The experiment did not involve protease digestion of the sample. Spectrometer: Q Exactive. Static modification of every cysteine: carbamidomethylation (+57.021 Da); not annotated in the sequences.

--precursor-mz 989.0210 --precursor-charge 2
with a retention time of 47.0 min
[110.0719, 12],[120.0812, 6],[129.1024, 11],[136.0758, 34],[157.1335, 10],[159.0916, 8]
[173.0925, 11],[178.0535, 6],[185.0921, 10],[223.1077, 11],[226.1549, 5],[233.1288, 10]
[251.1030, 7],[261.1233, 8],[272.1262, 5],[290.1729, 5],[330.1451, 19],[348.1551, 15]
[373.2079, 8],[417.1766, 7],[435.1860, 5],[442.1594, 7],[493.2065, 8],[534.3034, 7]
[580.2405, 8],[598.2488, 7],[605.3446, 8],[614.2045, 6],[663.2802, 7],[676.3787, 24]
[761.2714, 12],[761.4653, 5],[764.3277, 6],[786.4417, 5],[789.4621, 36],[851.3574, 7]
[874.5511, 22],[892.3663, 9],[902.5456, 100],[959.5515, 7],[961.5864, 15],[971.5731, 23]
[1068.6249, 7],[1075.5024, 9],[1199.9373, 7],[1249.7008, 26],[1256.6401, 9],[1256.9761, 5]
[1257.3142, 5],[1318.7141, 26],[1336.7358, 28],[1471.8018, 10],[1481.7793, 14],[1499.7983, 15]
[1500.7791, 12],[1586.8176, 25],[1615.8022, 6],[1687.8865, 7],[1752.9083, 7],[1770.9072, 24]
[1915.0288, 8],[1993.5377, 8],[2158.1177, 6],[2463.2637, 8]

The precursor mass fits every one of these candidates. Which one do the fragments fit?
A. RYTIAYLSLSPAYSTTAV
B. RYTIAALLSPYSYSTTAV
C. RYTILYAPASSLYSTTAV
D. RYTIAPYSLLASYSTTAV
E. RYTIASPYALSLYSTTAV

Answer: B

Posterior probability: 99%
Labelled peaks:
y3 +TAV: 290.1729
y10: 1075.5024
b4: 534.3034
b5 +A: 605.3446
b6 +A: 676.3787
b7 +L: 789.4621
b8 +L: 902.5456
b11 +SPY: 1249.7008
b12 +S: 1336.7358
b13 +Y: 1499.7983
b14 +S: 1586.8176
b15 +T: 1687.8865
y4-H2O: 373.2079
b9-H2O: 971.5731
b10-H2O: 1068.6249
b12-H2O: 1318.7141
b13-H2O: 1481.7793
b16-H2O: 1770.9072
a8: 874.5511
a13: 1471.8018
internal TA: 173.0925
internal SP: 185.0921
internal YS-CO: 223.1077
internal PY-CO: 233.1288
internal YS: 251.1030
internal PY: 261.1233
internal SPY-H2O: 330.1451
internal SPY: 348.1551
imm Y: 136.0758